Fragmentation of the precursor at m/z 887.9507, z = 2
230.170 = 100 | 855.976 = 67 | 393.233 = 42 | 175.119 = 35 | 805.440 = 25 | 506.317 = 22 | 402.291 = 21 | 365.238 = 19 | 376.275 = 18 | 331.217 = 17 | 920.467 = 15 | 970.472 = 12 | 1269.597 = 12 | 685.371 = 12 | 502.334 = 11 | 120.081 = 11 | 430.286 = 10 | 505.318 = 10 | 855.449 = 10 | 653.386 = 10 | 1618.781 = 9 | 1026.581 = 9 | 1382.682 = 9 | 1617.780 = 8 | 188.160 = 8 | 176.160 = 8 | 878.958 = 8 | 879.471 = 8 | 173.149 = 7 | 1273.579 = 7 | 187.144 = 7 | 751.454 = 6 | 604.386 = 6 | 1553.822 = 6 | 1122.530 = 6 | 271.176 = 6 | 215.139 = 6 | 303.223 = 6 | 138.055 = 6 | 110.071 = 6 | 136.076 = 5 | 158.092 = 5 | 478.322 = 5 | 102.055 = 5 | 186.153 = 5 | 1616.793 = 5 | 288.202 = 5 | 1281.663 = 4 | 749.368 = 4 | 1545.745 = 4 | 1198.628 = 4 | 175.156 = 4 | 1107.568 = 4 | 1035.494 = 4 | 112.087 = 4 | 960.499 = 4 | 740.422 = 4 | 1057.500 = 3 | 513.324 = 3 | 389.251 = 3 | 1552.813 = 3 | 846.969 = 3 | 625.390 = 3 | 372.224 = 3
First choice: [TMT6plex]-YIFSDDSSELTIR [fairly high]
Mods: a TMT 6/10/11-plex tag on the N-terminus
Molecular formula: C76[13C]4H124N17[15N]O27
Error: -6.7 ppm
Explained intensity: 59%
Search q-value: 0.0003
Precursor neutral mass: 1773.887 Da
Assignments:
cleaved tag 230.170
b_1 393.233
y_1 175.119
y_7 805.440
b_2 506.317
a_1 365.238
y_8 920.467
b_6 970.472
y_11 1269.597
y_4 502.334
Imm-F 120.081
b_5 855.449
b_3 653.386
y_12 1382.682
p-18^2 878.958
b_9 1273.579
int(LT-28) 187.144
y_10 1122.530
y_2-17 271.176
int(LT) 215.139
Imm-Y 136.076
y_1-17 158.092
a_2 478.322
Imm-E 102.055
y_2 288.202
y_9 1035.494
Imm-R-17 112.087
b_4 740.422
b_7 1057.500
y_3 389.251
a_3 625.390
y_3-17 372.224
Another precursor seems to contribute: [TMT6plex]-TVM[Oxidation]GDFGAFVEK[TMT6plex] [z=2] - y_1 376.275, b_2 430.286, y_2 505.318, y_3 604.386, b_5 749.368, y_4 751.454, y_7 1026.581, y_9 1198.628

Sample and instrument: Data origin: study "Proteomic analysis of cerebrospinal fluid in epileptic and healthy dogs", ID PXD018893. Source species: Canis lupus familiaris. Cerebrospinal fluid proteomes of healthy dogs, dogs with idiopathic epilepsy with or without antiepileptic medication, and dogs with seizures due to structural brain abnormalities were compared. Individual samples were TMT-labelled and multiplexed with a pooled internal standard. The digestion used trypsin. The instrument in this experiment was Q Exactive Plus.